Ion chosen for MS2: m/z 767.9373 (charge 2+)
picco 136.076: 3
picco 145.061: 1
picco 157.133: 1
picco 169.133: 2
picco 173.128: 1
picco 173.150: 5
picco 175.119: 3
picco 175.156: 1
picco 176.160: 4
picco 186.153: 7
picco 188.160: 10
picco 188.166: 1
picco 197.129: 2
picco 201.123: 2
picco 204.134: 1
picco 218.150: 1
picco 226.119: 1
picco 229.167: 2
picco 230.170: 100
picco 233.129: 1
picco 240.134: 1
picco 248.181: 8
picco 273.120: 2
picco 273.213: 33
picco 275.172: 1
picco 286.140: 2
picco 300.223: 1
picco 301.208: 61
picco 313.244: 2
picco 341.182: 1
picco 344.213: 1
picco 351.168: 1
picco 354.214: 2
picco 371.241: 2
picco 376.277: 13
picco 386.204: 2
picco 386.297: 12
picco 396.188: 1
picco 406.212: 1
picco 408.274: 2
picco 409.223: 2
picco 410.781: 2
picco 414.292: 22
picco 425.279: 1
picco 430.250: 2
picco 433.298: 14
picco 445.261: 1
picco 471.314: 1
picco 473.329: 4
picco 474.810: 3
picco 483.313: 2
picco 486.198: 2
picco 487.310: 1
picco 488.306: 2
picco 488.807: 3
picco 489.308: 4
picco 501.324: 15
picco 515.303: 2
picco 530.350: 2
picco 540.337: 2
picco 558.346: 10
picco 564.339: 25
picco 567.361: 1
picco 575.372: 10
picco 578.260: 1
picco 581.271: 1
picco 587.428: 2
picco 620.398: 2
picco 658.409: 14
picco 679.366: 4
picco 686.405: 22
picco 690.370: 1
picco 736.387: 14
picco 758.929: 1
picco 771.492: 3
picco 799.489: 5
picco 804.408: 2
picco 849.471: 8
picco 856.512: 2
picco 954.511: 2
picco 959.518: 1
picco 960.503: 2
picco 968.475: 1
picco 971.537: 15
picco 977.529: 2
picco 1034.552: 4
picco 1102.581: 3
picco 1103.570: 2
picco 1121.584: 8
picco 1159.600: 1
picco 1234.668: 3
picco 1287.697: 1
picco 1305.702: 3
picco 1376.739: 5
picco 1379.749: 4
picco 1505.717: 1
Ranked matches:
1. (+229.16)-AISGQLGDMGK(+229.16) (near certain)
Mass error: +0.6 ppm; Intensity explained: 77%; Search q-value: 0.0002; Precursor neutral mass: 1533.860 Da
Ion assignments: y1+ = 376.28; y2+ = 433.30; y3+ = 564.34; y4+ = 679.37; y5+ = 736.39; y6+ = 849.47; y7+ = 977.53; y8+ = 1034.55; y9+ = 1121.58; y10+ = 1234.67; b1+ = 301.21; b2+ = 414.29; b3+ = 501.32; b4+ = 558.35; b5+ = 686.41; b6+ = 799.49; b7+ = 856.51; b8+ = 971.54; b9+ = 1102.58; b10+ = 1159.60; y7-H2O+ = 959.52; y7-NH3+ = 960.50; y9-H2O+ = 1103.57; b3-H2O+ = 483.31; b4-H2O+ = 540.34; b8-NH3+ = 954.51; a1+ = 273.21; a2+ = 386.30; a3+ = 473.33; a4+ = 530.35; a5+ = 658.41; a6+ = 771.49; precursor-H2O++ = 758.93; int SG = 145.06; int IS-CO = 173.13; int IS = 201.12; int SGQ = 273.12; int LGD = 286.14; int ISGQ = 386.20; intact tag = 230.17

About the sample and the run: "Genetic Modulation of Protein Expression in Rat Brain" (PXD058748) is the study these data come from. The sample originates from Rattus norvegicus. Sample conditions: material: whole brain. Proteolysis: trypsin. For these measurements the instrument was Orbitrap Fusion and fragmentation was done by HCD.